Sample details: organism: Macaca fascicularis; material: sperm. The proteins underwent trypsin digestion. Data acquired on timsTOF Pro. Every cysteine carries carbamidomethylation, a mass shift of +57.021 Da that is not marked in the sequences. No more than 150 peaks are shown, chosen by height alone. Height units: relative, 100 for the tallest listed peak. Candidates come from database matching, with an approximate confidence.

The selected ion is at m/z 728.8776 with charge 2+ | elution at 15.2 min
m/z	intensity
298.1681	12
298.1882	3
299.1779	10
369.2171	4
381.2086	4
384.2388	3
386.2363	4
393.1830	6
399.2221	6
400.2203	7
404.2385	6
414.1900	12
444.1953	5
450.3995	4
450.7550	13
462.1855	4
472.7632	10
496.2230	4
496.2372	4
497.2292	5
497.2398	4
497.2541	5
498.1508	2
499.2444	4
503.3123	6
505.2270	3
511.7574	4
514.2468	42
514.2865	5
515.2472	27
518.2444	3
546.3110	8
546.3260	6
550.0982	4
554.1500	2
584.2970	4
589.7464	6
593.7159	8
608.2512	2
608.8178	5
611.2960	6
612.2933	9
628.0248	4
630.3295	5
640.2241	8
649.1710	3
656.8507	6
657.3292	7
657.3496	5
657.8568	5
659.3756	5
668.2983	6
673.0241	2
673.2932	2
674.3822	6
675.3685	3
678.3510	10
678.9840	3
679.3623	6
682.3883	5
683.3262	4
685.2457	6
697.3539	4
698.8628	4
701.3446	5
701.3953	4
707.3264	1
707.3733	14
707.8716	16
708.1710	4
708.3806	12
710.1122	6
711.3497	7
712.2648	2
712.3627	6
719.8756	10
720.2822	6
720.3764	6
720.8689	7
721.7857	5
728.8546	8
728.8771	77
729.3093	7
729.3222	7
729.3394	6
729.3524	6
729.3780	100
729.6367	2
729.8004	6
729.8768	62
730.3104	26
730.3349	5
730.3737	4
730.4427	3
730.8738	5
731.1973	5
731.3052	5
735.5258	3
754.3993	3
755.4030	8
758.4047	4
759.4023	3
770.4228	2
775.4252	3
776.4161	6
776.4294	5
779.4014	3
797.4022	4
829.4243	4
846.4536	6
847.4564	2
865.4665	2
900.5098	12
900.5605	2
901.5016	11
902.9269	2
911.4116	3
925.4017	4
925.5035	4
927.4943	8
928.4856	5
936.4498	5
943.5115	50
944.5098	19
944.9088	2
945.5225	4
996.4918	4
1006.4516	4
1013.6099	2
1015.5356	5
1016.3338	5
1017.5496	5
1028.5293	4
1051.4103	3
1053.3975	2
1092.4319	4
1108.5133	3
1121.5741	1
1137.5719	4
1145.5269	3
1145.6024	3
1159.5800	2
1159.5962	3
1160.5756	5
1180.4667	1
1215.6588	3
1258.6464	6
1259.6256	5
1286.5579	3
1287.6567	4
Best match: TPVTDPATGAVK(carb)EK (70%)
Neutral mass: 1455.741 Da
Interpreted peaks: 546.3260 = y4, 674.3822 = y6 +GA, 775.4252 = y7 +T, 846.4536 = y8 +A, 943.5115 = y9 +P, 1159.5962 = y11 +TD, 1258.6464 = y12 +V, 678.3510 = y13 2+ +P, 298.1681 = b3 +TPV, 399.2221 = b4 +T, 514.2468 = b5 +D, 611.2960 = b6 +P, 758.4047 = y7-NH3, 829.4243 = y8-NH3, 925.5035 = y9-H2O, 381.2086 = b4-H2O, 496.2372 = b5-H2O, 719.8756 = prec-H2O 2+, 728.8771 = prec 2+, 515.2472 = b5 isotope, 720.3764 = prec-H2O 2+ isotope, 759.4023 = y7-NH3 isotope, 847.4564 = y8 isotope, 944.5098 = y9 isotope